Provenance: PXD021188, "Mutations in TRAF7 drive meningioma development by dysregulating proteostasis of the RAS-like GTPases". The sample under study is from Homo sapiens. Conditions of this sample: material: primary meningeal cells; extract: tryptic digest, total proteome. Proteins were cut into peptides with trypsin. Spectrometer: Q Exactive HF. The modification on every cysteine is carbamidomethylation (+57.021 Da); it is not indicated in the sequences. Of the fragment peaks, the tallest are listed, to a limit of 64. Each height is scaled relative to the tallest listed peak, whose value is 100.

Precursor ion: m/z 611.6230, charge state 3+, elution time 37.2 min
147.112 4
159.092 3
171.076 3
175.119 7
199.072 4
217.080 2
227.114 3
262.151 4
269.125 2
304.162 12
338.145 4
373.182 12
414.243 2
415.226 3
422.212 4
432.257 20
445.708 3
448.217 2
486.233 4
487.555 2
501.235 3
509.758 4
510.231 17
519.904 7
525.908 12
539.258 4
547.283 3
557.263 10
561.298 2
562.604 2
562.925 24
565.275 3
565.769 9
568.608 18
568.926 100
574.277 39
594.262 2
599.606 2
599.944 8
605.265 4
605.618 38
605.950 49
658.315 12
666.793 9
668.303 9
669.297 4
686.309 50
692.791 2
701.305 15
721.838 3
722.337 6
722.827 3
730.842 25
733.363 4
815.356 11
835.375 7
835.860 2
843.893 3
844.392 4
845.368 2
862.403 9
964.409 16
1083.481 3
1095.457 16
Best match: ESRPSEEREWDREK (confidence 99%)
Modifications: none | Theoretical neutral mass: 1831.8449 Da | Share of listed intensity explained: 58% | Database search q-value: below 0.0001 | Source protein: Eukaryotic translation initiation factor 3 subunit A (EIF3A, Q14152) | Organism: Homo sapiens
Peak assignments:
ion	m/z
y1	147.112
y3	432.257
y4	547.283
y5	733.363
y6	862.403
y7^2	509.758
y8^2	574.277
y11^2	730.842
y13^3	568.608
b2	217.080
b3	373.182
b5	557.263
b6	686.309
b7	815.356
b8^2	486.233
b11^2	701.305
y3-18	414.243
y3-17	415.226
y6-18	844.392
y6-17	845.368
y7-17^2	501.235
y8-18^2	565.275
y8-17^2	565.769
y11-18^2	721.838
y11-17^2	722.337
b2-18	199.072
b5-18	539.258
b6-18	668.303
b9-17	1083.481
b11-17^2	692.791
b13-17^2	835.375
a6	658.315
precursor-18^3	605.618
precursor-17^3	605.950
immonium W	159.092